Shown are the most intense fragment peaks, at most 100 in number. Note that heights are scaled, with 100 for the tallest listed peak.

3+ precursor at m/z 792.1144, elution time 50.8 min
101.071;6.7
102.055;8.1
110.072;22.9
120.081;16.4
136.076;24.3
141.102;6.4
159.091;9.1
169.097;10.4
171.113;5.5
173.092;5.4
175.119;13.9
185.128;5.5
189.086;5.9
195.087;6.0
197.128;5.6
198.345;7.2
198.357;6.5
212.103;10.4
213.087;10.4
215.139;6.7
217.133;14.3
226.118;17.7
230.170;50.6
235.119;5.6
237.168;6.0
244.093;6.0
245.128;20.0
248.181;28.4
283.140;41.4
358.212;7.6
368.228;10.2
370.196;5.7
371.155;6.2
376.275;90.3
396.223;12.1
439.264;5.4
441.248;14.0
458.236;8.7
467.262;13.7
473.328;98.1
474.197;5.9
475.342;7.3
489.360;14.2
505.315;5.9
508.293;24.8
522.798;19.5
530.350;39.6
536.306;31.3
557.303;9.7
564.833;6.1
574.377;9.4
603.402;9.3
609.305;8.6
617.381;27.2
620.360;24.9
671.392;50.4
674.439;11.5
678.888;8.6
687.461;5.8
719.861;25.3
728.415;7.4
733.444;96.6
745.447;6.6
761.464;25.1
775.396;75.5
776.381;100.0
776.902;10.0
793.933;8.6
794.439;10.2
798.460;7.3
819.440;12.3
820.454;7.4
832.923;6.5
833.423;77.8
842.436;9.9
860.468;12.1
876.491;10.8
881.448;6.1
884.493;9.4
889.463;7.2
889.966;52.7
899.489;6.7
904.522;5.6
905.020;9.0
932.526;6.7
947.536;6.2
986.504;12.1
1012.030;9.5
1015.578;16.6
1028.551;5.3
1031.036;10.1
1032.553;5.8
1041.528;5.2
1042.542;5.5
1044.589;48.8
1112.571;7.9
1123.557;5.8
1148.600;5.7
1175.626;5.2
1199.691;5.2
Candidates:
#1 [+229.1629]-NYLIPQGLAMPASDANLK[+229.1629] (99%)
Modified residues: a TMT 6/10/11-plex tag on the N-terminus and a TMT 6/10/11-plex tag on K18
Molecular formula: C101[13C]8H178N24[15N]2O30S
Calculated mass: 2373.3132 Da
Bond coverage: 11 of 17
Taxon: Oceanidesulfovibrio marinus
Precursor neutral mass: 2373.321 Da
Residues whose order the peaks leave open: N1-L3, P5-G7, L8-A9, S13-D14
Matched peaks:
mz,ion
101.071,Imm-Q
136.076,Imm-Y
230.170,tag ion
283.140,int(PQG)
371.155,int(PASD)
376.275,y1
396.223,int(IPQG)
467.262,int(PQGLA)
489.360,y2
522.798,y8^2
603.402,y3
620.360,b3
674.439,y4
733.444,b4
876.491,y6
947.536,y7
1015.578,b7
1044.589,y8
1175.626,y9
1199.691,b9

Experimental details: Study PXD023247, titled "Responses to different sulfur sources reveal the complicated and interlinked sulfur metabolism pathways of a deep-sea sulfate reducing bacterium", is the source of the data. Taxonomy: Oceanidesulfovibrio marinus. Sample details: run type: fraction series; strain: CS1; material: cells. Protease: trypsin. Instrument and fragmentation method: Q Exactive Plus, HCD.